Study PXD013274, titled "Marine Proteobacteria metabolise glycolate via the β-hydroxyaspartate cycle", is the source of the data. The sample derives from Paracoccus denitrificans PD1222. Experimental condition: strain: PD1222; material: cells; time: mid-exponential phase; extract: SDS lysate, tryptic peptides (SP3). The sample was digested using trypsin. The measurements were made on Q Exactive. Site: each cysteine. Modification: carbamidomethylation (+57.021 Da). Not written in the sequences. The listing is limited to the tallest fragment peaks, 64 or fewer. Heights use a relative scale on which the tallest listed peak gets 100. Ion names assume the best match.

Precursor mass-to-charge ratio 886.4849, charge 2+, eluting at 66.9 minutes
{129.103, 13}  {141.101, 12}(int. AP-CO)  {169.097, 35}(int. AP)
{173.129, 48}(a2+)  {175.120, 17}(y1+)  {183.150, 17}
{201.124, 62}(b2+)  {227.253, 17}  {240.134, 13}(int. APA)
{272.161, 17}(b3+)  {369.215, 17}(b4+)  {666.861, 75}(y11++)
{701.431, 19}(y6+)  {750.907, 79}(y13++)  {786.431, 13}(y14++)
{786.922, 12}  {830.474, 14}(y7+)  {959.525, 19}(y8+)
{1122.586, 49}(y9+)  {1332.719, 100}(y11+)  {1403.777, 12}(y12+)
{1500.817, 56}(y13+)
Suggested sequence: SIAPAPIYEEGDLIKR [99%]
Modified residues: none
Formula: C80H130N20O25
Matched intensity: 92%
Bond coverage: 9 of 15
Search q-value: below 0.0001
Protein: Ribonuclease E (rne, A1B6A5)
Measured neutral mass: 1770.955 Da